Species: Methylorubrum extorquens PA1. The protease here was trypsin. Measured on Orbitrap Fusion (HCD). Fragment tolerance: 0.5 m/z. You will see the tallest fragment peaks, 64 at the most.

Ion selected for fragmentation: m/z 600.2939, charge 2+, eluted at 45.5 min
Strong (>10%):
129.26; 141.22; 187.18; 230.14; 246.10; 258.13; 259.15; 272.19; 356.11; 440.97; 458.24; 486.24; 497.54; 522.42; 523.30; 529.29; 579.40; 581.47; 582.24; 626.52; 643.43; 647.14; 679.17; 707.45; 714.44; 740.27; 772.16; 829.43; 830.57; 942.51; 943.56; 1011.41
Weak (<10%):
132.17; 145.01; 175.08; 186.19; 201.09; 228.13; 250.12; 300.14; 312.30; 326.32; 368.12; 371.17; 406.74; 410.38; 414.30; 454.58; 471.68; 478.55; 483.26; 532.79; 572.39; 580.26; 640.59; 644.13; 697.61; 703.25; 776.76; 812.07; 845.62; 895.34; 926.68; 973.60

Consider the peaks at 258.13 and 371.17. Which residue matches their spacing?
For a gap of 113.04, the match is leucine or isoleucine (L/I), with residue mass 113.08.

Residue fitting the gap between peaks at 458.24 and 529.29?
The gap comes to 71.05. The residue that fits is alanine (A), residue mass 71.04.

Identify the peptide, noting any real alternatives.
AWIDANAPDAR (secure, 99%)

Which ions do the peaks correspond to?
175.08 -> y1; 228.13 -> y2-18; 230.14 -> a2; 246.10 -> y2; 258.13 -> b2; 371.17 -> b3; 458.24 -> y4; 471.68 -> y9^2; 486.24 -> b4; 529.29 -> y5; 643.43 -> y6; 714.44 -> y7; 829.43 -> y8; 830.57 -> y8 M+1; 942.51 -> y9; 943.56 -> y9 M+1